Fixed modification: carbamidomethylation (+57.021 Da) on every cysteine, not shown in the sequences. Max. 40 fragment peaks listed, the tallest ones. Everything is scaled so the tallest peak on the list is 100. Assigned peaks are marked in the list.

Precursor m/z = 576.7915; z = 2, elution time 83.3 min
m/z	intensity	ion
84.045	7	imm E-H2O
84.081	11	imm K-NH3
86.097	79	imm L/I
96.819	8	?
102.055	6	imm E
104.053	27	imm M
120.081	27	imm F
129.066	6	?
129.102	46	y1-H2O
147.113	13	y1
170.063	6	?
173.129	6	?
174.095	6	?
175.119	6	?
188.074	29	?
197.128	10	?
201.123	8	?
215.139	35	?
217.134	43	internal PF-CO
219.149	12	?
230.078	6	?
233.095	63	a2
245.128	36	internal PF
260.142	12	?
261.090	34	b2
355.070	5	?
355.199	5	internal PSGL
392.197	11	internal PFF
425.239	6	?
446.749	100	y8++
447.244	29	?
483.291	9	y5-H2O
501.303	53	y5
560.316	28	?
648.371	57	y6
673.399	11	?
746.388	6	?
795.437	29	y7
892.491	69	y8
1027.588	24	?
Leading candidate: MEPFFPSGLK
Confidence: very high, 99%
Modified residues: none
Formula: C55H81N11O14S
Monoisotopic mass: 1151.5685 Da
Precursor mass error: -0.1 ppm
Matched intensity: 74%
Cleavages seen: 5 of 9
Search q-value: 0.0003
Precursor neutral mass: 1151.568 Da

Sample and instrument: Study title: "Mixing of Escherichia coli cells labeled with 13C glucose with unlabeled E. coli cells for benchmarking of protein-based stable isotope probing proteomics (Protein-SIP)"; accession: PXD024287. Sample: Escherichia coli. Benchmark for protein-based stable isotope probing (Protein-SIP) algorithms. Escherichia coli was grown to near-complete labeling on M9 glucose in which 1% or 10% of the glucose was single-carbon (13C2) or fully labeled (13C1-6) 13C glucose, in triplicate cultures. Labeled cells were then mixed with unlabeled cells at fixed ratios (50% to 99% unlabeled) to test quantification of partial labeling. Recorded for this sample: strain: K-12; material: cell pellet; medium: M9 minimal medium with glucose. enzyme=trypsin. Recorded with HCD fragmentation (instrument: Q Exactive Plus).